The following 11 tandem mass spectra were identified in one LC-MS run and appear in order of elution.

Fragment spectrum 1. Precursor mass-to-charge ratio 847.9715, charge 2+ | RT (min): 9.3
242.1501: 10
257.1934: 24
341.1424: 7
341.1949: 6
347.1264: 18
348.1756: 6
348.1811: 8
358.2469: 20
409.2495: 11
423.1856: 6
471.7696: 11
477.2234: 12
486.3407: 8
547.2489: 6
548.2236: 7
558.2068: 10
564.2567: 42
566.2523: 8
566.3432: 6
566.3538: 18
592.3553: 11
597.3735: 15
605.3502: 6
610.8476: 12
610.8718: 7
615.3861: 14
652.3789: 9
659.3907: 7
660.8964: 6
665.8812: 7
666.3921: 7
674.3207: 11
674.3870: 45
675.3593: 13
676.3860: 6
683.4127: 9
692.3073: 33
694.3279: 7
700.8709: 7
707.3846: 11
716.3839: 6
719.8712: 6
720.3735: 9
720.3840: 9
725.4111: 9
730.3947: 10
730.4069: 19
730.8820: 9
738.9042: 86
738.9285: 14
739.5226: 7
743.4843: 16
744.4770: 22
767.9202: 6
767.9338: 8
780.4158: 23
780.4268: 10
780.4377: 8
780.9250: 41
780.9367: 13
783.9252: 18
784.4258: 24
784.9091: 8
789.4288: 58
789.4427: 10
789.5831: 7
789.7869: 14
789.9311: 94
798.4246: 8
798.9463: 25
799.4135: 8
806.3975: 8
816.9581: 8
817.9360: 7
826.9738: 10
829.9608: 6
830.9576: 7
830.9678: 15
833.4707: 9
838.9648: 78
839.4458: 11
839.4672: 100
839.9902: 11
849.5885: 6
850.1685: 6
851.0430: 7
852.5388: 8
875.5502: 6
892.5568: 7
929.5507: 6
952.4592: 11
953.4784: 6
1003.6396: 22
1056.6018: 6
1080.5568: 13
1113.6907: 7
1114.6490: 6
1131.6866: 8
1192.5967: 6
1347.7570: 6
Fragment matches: y3 = 348.1756, y4 = 477.2234, y5 = 564.2567, y6 = 692.3073, y8 = 952.4592, y9 = 1080.5568, y12²⁺ = 719.8712, y13²⁺ = 783.9252, b2 = 257.1934, b3 = 358.2469, b4 = 486.3407, b5 = 615.3861, b6 = 743.4843, b8 = 1003.6396, b9 = 1131.6866, b9²⁺ = 566.3432, b11 = 1347.7570, b11²⁺ = 674.3870, b12²⁺ = 738.9042, b13²⁺ = 789.4288, y10-NH3 = 1192.5967, b5-H2O = 597.3735, b9-H2O = 1113.6907, b9-NH3 = 1114.6490, b11-NH3²⁺ = 665.8812, b12-NH3²⁺ = 730.3947, b13-H2O²⁺ = 780.4268, b13-NH3²⁺ = 780.9250, prec-H2O²⁺ = 838.9648, prec-NH3²⁺ = 839.4672, internal-LQ = 242.1501, y12²⁺ 13C = 720.3735, y13²⁺ 13C = 784.4258
Likeliest peptide: KKTKEKFLQSEETV, probability 0.99
Mods: none; Elemental formula: C75H127N19O25; Share of listed intensity explained: 52%; From protein: Seminal vesicle secretory protein 4 (Svs4, P18419); Protein's organism: Mus musculus; Order not shown by the fragments: F7-L8

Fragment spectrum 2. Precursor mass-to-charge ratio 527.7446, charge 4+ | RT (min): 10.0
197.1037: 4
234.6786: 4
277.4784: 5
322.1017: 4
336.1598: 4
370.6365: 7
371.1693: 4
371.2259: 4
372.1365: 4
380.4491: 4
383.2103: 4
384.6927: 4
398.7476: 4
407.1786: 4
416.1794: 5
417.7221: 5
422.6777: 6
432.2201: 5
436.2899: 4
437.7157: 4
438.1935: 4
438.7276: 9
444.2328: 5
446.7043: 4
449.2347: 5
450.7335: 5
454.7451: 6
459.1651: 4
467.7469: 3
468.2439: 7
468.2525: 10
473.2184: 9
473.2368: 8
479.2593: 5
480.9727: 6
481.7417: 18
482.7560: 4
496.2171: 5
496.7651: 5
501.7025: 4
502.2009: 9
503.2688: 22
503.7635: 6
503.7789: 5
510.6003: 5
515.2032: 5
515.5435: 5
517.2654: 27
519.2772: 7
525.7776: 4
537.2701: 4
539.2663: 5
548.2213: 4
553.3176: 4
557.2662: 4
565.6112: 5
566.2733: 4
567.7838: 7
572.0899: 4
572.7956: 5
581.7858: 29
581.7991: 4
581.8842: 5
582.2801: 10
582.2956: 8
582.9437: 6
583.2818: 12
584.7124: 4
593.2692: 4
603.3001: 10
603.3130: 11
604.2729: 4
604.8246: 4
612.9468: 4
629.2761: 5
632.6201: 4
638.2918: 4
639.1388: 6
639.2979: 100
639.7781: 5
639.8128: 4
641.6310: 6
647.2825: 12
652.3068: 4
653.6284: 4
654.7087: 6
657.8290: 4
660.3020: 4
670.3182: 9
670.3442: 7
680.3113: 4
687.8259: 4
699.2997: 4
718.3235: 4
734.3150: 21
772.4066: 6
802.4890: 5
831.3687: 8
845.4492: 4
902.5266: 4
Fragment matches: y3 = 336.1598, y4 = 473.2184, y6 = 647.2825, y7 = 734.3150, y8 = 831.3687, b8²⁺ = 481.7417, b9²⁺ = 517.2654, b10²⁺ = 581.7858, b11²⁺ = 639.2979, b12²⁺ = 687.8259, y6-CH4SO = 583.2818, y6-H2O = 629.2761, y7-CH4SO = 670.3182, y8-H2O²⁺ = 407.1786, b8-NH3²⁺ = 473.2368, internal-SHM(ox) = 372.1365, internal-QSAE = 416.1794, internal-SSHM(ox) = 459.1651, internal-PSSSH = 496.2171
Likeliest peptide: ARERFSQSAEDPSSSHM(ox)GI, probability 0.90
Mods: oxidation on M17; Elemental formula: C85H134N28O33S; Share of listed intensity explained: 40%; From protein: Seminal vesicle secretory protein 5 (Svs5, P30933); Protein's organism: Mus musculus; Order not shown by the fragments: A1-S8, M17-I19

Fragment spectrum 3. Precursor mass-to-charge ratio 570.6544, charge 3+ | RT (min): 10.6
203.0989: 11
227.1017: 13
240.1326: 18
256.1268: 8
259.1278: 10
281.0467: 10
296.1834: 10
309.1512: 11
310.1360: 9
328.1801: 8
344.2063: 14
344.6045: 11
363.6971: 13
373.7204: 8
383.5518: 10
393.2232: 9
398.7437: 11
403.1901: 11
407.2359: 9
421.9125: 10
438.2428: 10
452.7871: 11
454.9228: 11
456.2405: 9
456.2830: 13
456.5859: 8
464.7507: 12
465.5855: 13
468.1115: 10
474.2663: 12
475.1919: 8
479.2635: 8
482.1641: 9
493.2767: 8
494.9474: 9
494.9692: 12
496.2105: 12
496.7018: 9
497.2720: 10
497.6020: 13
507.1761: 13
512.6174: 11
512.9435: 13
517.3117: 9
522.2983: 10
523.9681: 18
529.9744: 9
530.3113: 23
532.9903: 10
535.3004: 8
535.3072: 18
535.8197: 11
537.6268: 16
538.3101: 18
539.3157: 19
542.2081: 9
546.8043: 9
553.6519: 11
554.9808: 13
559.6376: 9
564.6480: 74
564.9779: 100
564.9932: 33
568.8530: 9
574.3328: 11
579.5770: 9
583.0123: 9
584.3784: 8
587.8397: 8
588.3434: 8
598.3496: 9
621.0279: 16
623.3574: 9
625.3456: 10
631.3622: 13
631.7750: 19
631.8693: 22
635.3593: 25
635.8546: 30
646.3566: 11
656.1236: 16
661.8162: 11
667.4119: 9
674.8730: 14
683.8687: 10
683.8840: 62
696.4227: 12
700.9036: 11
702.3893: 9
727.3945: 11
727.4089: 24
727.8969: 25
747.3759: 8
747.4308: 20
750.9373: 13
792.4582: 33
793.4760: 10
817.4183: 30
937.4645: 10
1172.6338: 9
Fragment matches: y7 = 747.4308, y10²⁺ = 538.3101, y11 = 1172.6338, y13²⁺ = 683.8840, y14²⁺ = 727.3945, b6 = 635.3593, y13-H2O²⁺ = 674.8730, b2-NH3 = 240.1326, b8-H2O = 817.4183, b13-H2O²⁺ = 700.9036, b14-NH3²⁺ = 750.9373, prec-H2O³⁺ = 564.6480, prec-NH3³⁺ = 564.9779, internal-KVEV = 456.2830
Likeliest peptide: QKSPPPAEKVEVKVSS, probability 0.90
Mods: none; Elemental formula: C75H128N20O25; Share of listed intensity explained: 28%; From protein: BAG family molecular chaperone regulator 3 (Bag3, Q9JLV1); Protein's organism: Mus musculus; Order not shown by the fragments: Q1-K2, A7-K9, V10-S16

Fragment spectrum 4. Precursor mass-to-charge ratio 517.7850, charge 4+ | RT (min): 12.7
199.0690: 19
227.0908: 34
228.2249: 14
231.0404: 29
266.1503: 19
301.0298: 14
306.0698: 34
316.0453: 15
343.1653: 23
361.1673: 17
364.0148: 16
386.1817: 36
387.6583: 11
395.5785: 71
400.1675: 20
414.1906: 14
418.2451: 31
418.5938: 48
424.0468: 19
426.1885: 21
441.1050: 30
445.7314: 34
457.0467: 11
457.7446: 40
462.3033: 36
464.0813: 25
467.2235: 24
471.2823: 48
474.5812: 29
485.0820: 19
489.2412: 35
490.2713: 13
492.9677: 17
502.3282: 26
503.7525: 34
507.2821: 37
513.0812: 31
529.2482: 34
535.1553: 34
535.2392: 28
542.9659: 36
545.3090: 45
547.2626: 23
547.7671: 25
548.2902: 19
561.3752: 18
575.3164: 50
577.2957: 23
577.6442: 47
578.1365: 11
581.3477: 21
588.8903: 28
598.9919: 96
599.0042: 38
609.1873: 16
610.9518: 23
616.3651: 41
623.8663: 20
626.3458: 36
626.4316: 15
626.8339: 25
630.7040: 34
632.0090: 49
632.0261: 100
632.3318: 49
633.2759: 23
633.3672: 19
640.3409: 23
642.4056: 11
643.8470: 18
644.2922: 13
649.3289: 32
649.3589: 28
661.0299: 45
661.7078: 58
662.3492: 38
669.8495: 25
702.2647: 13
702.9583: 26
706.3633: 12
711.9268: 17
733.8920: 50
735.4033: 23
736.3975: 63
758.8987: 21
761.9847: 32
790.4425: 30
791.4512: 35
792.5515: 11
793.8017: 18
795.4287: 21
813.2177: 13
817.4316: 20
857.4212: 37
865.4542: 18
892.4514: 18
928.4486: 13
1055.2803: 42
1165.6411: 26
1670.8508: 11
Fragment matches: y6 = 575.3164, y7 = 662.3492, y8 = 790.4425, y12²⁺ = 626.3458, y13²⁺ = 669.8495, y14²⁺ = 733.8920, y17³⁺ = 598.9919, y18³⁺ = 632.0261, y19³⁺ = 661.0299, b4 = 361.1673, b8 = 817.4316, y10-H2O²⁺ = 507.2821, b4-H2O = 343.1653, b16-H2O²⁺ = 795.4287
Likeliest peptide: SSVSQIKSYGQLKSGGSQVK, probability 0.99
Mods: none; Elemental formula: C88H150N26O31; Share of listed intensity explained: 20%; Order not shown by the fragments: Q5-I6, Y9-L12, G15-K20

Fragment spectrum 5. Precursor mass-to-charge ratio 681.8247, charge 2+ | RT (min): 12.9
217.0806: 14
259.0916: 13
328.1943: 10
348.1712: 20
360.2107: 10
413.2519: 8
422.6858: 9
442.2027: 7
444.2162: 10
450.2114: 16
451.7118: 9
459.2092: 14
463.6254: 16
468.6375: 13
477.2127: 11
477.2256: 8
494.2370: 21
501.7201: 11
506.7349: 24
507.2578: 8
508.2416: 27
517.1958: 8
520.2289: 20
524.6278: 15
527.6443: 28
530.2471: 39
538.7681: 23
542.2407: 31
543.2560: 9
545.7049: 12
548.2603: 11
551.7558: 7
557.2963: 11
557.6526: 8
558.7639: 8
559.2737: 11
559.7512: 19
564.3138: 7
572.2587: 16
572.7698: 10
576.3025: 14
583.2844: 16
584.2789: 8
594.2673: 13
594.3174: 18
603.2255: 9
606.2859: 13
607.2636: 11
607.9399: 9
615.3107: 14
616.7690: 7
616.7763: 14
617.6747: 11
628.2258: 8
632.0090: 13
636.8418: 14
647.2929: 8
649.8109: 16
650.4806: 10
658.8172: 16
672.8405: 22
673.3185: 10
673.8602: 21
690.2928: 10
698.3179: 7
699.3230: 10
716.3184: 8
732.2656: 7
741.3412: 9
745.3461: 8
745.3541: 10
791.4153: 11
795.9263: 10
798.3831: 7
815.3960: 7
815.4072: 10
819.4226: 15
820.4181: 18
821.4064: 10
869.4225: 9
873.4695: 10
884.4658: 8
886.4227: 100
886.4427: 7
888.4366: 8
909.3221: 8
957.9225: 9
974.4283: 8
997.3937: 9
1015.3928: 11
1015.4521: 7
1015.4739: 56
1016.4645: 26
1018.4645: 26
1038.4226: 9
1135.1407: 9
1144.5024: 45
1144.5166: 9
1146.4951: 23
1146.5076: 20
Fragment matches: y3 = 348.1712, y4 = 477.2127, y5 = 548.2603, b5 = 413.2519, b7 = 615.3107, b9 = 815.3960, b10 = 886.4227, b11 = 1015.4739, b11²⁺ = 508.2416, b12 = 1144.5166, b12²⁺ = 572.7698, y4-H2O = 459.2092, y5-H2O = 530.2471, b13-H2O²⁺ = 607.2636, prec-NH3²⁺ = 673.3185
Likeliest peptide: GIKGGSDEAAEESL, probability 0.90
Mods: none; Elemental formula: C55H91N15O25; Share of listed intensity explained: 24%; Order not shown by the fragments: G1-G5, S6-D7, E8-A9, S13-L14

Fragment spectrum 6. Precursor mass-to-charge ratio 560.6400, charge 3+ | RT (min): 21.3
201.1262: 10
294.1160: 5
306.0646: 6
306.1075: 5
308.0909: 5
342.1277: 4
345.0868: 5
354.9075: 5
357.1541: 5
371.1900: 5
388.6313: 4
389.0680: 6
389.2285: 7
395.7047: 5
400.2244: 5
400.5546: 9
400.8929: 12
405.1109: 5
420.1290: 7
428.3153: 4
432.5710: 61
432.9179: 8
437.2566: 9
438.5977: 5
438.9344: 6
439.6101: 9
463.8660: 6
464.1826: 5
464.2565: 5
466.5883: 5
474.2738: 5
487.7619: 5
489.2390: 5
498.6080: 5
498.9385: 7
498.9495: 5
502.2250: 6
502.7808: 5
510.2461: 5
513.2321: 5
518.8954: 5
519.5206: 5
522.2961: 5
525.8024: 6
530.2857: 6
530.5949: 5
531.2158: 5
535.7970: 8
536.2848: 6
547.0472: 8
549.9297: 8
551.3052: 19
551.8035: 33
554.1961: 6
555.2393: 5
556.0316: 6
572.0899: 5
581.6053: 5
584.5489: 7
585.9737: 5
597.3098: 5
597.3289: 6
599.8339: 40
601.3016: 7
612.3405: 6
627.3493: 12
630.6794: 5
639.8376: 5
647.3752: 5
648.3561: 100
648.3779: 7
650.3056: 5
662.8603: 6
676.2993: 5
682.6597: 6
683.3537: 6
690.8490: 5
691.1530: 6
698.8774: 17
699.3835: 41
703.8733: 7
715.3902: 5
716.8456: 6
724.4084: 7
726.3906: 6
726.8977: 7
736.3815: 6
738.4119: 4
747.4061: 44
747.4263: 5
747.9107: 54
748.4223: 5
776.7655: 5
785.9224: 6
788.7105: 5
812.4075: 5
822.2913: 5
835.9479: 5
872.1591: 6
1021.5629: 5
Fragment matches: y5 = 597.3098, y8²⁺ = 474.2738, y9²⁺ = 502.7808, y10²⁺ = 551.3052, y11²⁺ = 599.8339, y12²⁺ = 648.3561, y13²⁺ = 698.8774, y14²⁺ = 747.4061, y14³⁺ = 498.6080, y6-NH3 = 736.3815, y12-NH3²⁺ = 639.8376, y14-H2O²⁺ = 738.4119, b5-H2O = 464.2565, b8-H2O = 715.3902, y14³⁺ 13C = 498.9385, y14²⁺ 13C = 747.9107
Likeliest peptide: SVPTPPPGPPRPPRPM, probability 0.99
Mods: none; Elemental formula: C76H122N22O19S; Share of listed intensity explained: 35%; From protein: Coenzyme Q-binding protein COQ10 homolog B, mitochondrial (Coq10a, E9Q3H6); Protein's organism: Mus musculus; Order not shown by the fragments: S1-V2, P9-R11, P12-M16

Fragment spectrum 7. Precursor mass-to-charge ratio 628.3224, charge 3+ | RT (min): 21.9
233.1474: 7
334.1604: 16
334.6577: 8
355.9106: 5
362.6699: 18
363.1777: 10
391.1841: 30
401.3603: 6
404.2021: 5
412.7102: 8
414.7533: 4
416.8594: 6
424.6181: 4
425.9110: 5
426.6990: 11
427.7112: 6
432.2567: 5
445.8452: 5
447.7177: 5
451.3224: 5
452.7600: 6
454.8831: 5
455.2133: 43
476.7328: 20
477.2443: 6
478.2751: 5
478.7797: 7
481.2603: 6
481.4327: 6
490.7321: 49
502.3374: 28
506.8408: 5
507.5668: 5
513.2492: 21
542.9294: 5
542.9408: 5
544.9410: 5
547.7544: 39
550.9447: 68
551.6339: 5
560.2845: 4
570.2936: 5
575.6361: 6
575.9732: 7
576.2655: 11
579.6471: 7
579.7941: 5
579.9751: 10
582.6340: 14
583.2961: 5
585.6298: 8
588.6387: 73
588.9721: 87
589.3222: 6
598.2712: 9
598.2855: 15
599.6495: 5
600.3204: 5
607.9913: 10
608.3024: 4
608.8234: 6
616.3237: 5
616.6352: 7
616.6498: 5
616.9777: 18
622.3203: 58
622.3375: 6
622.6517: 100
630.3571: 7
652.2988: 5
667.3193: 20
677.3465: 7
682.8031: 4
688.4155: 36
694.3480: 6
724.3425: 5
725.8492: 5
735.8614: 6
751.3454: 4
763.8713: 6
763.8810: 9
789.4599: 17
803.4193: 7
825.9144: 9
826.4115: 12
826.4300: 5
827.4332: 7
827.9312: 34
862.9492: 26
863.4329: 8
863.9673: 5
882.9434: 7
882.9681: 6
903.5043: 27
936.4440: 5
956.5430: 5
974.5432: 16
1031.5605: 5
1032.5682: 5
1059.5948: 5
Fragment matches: y2 = 233.1474, y4 = 502.3374, y5 = 688.4155, y6 = 789.4599, y7 = 903.5043, y8 = 974.5432, y9 = 1031.5605, y12²⁺ = 608.8234, y13²⁺ = 677.3465, y16²⁺ = 827.4332, y17²⁺ = 862.9492, y17³⁺ = 575.6361, b7 = 667.3193, b7²⁺ = 334.1604, b8 = 724.3425, b8²⁺ = 362.6699, b9²⁺ = 391.1841, b10²⁺ = 426.6990, b11²⁺ = 455.2133, b12²⁺ = 490.7321, b13²⁺ = 547.7544, b14²⁺ = 598.2712, b17²⁺ = 825.9144, y8-H2O = 956.5430, y12-NH3²⁺ = 600.3204, y14-H2O²⁺ = 725.8492, b15-NH3²⁺ = 682.8031, prec-H2O³⁺ = 622.3203, prec-NH3³⁺ = 622.6517, y17³⁺ 13C = 575.9732, b17²⁺ 13C = 826.4115, y9 13C = 1032.5682
Likeliest peptide: SAAKGDHGGAGANTWRLLT, probability 0.99
Mods: none; Elemental formula: C80H127N27O26; Share of listed intensity explained: 48%; From protein: Cytochrome c oxidase subunit 6A2, mitochondrial (Cox6a2, P43023); Protein's organism: Mus musculus; Order not shown by the fragments: S1-A2, K4-D6, R16-L17, L18-T19

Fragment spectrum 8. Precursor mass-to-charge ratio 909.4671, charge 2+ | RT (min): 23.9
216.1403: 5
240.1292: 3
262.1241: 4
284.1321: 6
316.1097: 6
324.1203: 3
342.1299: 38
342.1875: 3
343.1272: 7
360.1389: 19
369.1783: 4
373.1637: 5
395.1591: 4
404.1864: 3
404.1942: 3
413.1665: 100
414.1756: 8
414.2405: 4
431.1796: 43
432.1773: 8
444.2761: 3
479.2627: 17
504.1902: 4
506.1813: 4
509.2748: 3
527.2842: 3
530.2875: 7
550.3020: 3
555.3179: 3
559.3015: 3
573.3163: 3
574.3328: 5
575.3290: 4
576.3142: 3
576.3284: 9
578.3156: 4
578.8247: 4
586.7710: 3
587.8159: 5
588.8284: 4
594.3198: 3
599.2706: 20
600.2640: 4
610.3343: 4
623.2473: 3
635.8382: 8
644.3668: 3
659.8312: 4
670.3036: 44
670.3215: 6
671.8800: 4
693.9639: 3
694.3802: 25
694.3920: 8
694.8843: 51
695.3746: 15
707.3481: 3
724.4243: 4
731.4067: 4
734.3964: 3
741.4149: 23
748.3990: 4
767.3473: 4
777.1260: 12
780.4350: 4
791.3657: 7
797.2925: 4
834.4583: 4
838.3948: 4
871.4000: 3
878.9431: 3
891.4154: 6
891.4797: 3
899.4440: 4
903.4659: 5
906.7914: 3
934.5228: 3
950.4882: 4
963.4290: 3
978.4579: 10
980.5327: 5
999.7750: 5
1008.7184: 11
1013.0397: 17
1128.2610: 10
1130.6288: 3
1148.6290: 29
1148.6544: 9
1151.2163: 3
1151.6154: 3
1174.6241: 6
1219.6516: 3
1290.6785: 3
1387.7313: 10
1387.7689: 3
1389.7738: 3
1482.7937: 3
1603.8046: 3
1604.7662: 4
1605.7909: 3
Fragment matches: y4 = 444.2761, y5 = 573.3163, y6 = 644.3668, y7 = 741.4149, y10 = 980.5327, y12 = 1148.6290, y13 = 1219.6516, y13²⁺ = 610.3343, y15 = 1387.7689, y15²⁺ = 694.3802, y17²⁺ = 780.4350, b3 = 360.1389, b4 = 431.1796, b6 = 599.2706, b7 = 670.3036, b8 = 767.3473, b9 = 838.3948, b17 = 1603.8046, y5-H2O = 555.3179, y9-H2O = 891.4797, y12-H2O = 1130.6288, b3-H2O = 342.1299, b4-H2O = 413.1665, b10-H2O = 891.4154, internal-APAE = 369.1783, internal-PAAPAA = 479.2627, internal-PAEKT = 527.2842, internal-PAPAEK = 594.3198
Likeliest peptide: (ac)-SETAPAAPAAPAPAEKTPV, probability 0.99
Mods: acetylation on the N-terminus; Elemental formula: C80H128N20O28; Share of listed intensity explained: 51%; From protein: Histone H1.4 (H1-4, P43274); Protein's organism: Mus musculus; Order not shown by the fragments: S1-E2, P5-A6, A10-A12, K16-T17, P18-V19

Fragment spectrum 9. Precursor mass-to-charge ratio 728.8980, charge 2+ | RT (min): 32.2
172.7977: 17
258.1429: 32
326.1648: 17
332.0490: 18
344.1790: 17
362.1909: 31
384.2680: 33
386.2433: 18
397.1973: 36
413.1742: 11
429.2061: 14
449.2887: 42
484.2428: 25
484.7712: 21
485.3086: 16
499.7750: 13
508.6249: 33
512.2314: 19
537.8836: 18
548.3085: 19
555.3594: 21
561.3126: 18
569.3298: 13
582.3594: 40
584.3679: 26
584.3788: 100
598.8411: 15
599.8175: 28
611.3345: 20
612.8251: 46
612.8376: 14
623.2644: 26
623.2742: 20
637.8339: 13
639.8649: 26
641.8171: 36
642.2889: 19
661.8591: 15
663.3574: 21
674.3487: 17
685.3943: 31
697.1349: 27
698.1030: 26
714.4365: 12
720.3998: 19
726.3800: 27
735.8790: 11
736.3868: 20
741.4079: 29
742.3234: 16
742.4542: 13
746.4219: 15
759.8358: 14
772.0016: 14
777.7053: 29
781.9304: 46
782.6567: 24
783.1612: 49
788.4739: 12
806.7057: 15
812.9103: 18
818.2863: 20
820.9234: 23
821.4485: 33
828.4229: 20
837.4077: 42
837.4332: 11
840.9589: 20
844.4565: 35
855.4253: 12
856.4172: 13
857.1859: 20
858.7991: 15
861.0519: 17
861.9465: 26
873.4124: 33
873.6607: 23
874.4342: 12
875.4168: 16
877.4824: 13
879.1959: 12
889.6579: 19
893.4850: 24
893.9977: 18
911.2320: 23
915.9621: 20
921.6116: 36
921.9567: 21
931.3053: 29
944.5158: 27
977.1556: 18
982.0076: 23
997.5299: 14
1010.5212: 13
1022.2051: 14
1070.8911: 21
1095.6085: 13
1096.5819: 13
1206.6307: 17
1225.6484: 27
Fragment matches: y3 = 362.1909, y8 = 873.4124, y13²⁺ = 685.3943, b4 = 386.2433, b5 = 485.3086, b6 = 584.3788, b11 = 1095.6085, b11²⁺ = 548.3085, b12²⁺ = 612.8251, b13²⁺ = 663.3574, y3-H2O = 344.1790, y8-H2O = 855.4253, b12-H2O = 1206.6307
Likeliest peptide: SLKGVVPEDAVETL, probability 0.98
Mods: none; Elemental formula: C64H109N15O23; Share of listed intensity explained: 17%; From protein: Calpastatin (Cast, P51125); Protein's organism: Mus musculus; Order not shown by the fragments: L2-G4, P7-V11

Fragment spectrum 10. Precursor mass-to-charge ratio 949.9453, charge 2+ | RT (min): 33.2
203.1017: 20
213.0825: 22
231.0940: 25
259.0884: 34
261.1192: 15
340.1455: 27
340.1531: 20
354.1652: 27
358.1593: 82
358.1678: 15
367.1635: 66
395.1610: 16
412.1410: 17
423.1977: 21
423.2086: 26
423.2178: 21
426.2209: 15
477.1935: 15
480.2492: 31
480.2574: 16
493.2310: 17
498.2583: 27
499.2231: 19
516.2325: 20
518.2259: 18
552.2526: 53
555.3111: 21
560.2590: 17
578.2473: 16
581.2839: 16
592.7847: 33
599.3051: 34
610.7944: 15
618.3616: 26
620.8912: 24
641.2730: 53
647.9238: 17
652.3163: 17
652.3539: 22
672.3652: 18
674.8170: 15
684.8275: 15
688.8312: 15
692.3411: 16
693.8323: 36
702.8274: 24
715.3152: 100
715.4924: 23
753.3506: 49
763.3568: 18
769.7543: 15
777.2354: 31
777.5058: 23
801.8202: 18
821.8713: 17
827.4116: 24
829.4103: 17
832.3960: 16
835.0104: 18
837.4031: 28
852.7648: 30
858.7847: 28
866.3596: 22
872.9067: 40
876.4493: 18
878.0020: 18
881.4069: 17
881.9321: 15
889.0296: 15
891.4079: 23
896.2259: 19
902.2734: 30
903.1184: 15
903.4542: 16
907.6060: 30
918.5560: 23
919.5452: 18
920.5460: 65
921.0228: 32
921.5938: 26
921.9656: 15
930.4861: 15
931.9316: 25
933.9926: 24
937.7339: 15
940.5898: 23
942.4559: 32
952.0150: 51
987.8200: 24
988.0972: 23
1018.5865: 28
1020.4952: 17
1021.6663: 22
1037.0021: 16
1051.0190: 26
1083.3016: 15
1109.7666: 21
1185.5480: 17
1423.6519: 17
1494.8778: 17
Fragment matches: y4 = 423.2086, y5 = 552.2526, y6 = 715.3152, b2 = 259.0884, b3 = 358.1593, b6 = 641.2730, y2-H2O = 203.1017, b3-H2O = 340.1531, b8-H2O = 837.4031, a2 = 231.0940
Likeliest peptide: EEVPGETITEVYETTTT, probability 0.90
Mods: none; Elemental formula: C81H127N17O35; Share of listed intensity explained: 18%; Order not shown by the fragments: P4-E6, T7-V11

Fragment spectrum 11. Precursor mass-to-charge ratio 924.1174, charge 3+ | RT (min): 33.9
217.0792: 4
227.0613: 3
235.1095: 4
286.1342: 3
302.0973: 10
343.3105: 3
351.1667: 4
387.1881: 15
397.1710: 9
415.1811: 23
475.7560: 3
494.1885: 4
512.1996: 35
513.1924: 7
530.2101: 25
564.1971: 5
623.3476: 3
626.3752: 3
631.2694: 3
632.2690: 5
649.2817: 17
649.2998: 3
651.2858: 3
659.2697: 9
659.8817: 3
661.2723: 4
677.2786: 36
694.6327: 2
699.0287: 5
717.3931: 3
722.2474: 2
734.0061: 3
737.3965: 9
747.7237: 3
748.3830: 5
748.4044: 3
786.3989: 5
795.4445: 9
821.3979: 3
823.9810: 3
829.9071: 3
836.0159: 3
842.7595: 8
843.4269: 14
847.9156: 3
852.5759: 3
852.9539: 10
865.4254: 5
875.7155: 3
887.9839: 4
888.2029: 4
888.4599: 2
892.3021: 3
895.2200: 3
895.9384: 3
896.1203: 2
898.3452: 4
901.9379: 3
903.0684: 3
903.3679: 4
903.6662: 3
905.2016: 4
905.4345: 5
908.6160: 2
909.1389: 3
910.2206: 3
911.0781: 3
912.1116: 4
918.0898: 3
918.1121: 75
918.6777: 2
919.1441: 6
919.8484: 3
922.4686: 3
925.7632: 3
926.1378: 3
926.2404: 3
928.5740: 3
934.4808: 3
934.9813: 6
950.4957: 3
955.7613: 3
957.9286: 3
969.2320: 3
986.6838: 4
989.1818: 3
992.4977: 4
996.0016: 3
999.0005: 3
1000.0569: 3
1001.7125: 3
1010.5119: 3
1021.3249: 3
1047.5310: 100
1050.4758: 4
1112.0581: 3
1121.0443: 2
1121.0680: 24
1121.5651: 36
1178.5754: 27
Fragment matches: y5 = 623.3476, y6 = 737.3965, y8 = 950.4957, y8²⁺ = 475.7560, y11²⁺ = 659.8817, y12²⁺ = 717.3931, y14²⁺ = 795.4445, y15²⁺ = 852.9539, y16²⁺ = 934.4808, y17²⁺ = 999.0005, y18²⁺ = 1047.5310, y19²⁺ = 1121.0680, y20²⁺ = 1178.5754, y22³⁺ = 842.7595, b3 = 302.0973, b4 = 415.1811, b5 = 530.2101, b6 = 677.2786, b8 = 903.3679, y19-H2O²⁺ = 1112.0581, b4-H2O = 397.1710, b5-H2O = 512.1996, b6-H2O = 659.2697, a2 = 217.0792, a4 = 387.1881, a6 = 649.2817, prec-H2O³⁺ = 918.1121, y19²⁺ 13C = 1121.5651
Likeliest peptide: EDGLDFPEYDGVDRVINVNAKNYK, probability 0.99
Mods: none; Elemental formula: C122H184N32O42; Share of listed intensity explained: 67%; From protein: Calsequestrin-1 (Casq1, O09165); Protein's organism: Mus musculus; Order not shown by the fragments: E1-D2, G11-V12, R14-I16, N17-V18, A20-K24

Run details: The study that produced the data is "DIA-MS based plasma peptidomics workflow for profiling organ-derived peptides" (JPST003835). The sample originates from Mus musculus. Sample conditions: material: muscle; extract: endogenous peptide extract. Peptides analyzed as is, no protease digest. Instrument used: timsTOF HT.